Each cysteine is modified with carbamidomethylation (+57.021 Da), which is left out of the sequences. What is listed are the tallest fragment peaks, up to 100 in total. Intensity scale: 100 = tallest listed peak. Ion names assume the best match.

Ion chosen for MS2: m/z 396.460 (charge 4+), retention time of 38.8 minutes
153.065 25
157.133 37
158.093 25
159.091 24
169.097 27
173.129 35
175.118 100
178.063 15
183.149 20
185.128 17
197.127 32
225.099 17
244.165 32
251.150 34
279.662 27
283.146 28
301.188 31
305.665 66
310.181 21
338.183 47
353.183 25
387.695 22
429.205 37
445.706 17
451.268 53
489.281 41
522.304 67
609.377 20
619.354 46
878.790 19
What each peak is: y1 +R at 175.118 | y2 +Y at 338.183 | y3 +L at 451.268 | y4 +A at 522.304 | y5 +P at 619.354 | y5 2+ at 310.181 | b2 +IH at 251.150 | b5 2+ +HIG at 279.662 | b6 2+ +M[Oxidation] at 353.183 | y1-NH3 at 158.093 | b7-H2O 2+ at 387.695 | internal-AL-CO at 157.133 | internal-AP at 169.097 | internal-AL at 185.128
Ranking:
1. IHHIGM[Oxidation]STAPALYR: 98%
Molecular formula: C70H111N21O19S
Intensity explained: 54%
Bond coverage: 8 of 13
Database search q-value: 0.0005
From protein: Extra-cytoplasmic Solute Receptor (bug, Q1LS60)
Location: 94-107
Taxon: Cupriavidus metallidurans
Cleavage: one end was not made by the enzyme

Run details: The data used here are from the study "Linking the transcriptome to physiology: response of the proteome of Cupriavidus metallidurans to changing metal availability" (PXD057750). Organism(s): Cupriavidus metallidurans CH34. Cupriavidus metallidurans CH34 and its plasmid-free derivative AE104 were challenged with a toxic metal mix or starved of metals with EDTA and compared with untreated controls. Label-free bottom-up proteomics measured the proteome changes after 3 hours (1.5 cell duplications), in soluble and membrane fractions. The sample: medium: Tris-buffered mineral salt medium with sodium gluconate. The digesting enzyme was trypsin. Instrument and fragmentation method: Orbitrap Exploris 480, HCD.